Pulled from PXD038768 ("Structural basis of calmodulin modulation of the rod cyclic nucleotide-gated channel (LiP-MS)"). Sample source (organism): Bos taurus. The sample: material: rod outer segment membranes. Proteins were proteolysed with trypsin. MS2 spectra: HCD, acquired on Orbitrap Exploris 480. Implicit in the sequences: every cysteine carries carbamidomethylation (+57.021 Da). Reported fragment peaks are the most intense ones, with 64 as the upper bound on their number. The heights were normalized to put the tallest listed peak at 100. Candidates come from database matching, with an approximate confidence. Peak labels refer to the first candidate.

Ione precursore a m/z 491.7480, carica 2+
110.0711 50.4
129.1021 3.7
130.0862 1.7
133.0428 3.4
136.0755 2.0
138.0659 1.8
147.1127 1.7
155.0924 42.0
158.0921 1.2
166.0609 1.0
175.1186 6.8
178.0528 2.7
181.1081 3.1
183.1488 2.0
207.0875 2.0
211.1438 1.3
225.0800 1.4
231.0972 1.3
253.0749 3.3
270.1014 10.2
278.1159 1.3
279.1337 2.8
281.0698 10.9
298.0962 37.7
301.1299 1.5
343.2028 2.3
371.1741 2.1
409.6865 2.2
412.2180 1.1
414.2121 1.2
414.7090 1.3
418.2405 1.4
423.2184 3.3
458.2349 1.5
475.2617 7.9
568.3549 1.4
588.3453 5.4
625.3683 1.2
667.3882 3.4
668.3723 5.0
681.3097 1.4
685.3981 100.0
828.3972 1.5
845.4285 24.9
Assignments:
- 175.12: y1 +R
- 418.24: y4 +GSV
- 475.26: y5 +G
- 588.35: y6 +L
- 685.40: y7 +P
- 343.20: y7²⁺
- 845.43: y8 +C
- 423.22: y8²⁺
- 298.10: b2 +HC
- 158.09: y1-NH3
- 458.23: y5-NH3
- 667.39: y7-H2O
- 668.37: y7-NH3
- 828.40: y8-NH3
- 414.21: y8-H2O²⁺
- 414.71: y8-NH3²⁺
- 270.10: a2
- 183.15: int PL-CO
- 211.14: int PL
- 371.17: int CPL
- 412.22: int PLGGS
- 110.07: immonium H
- 133.04: immonium C(cam)
Proposed sequence: HCPLGGSVR
Reliability: confident
Lower-ranked matches: none
Modified residues: only the fixed ones | Elemental formula: C40H67N15O12S | Share of listed intensity explained: 75% | Bonds covered: 6 of 8 | Protein's organism: Bos taurus | Residues whose order the peaks leave open: G6-V8